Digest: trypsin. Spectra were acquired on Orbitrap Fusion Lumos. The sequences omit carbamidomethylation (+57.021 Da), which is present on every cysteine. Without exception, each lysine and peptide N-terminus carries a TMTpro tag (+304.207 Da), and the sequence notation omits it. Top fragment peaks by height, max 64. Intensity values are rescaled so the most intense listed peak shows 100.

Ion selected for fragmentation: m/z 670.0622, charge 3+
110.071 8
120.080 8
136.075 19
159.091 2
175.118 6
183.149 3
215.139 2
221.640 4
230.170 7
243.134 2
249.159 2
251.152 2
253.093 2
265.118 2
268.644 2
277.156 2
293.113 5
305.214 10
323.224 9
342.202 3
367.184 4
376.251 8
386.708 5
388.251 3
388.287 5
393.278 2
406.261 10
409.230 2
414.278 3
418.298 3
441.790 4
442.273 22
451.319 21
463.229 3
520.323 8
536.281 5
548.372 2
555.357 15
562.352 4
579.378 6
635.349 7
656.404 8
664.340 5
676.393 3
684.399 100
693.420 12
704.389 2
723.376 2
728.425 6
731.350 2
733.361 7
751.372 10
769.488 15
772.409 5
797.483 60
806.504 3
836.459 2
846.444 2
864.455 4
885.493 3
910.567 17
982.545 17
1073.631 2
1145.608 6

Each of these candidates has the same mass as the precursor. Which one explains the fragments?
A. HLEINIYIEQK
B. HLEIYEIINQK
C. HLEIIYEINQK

The peptide is HLEIIYEINQK (C).

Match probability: 0.99
Annotation:
- immonium H, 110.071
- immonium Y, 136.075
- internal-LE-CO, 215.139
- b1++, 221.640
- internal-LE, 243.134
- internal-IY-CO, 249.159
- internal-YE-CO, 265.118
- internal-IY, 277.156
- internal-YE, 293.113
- whole tag, 305.214
- a1, 414.278
- b1, 442.273
- y1, 451.319
- b2, 555.357
- y2-NH3, 562.352
- y2, 579.378
- a3, 656.404
- y3-NH3, 676.393
- b3, 684.399
- y3, 693.420
- a4, 769.488
- b4, 797.483
- y4, 806.504
- b5, 910.567
- b6, 1073.631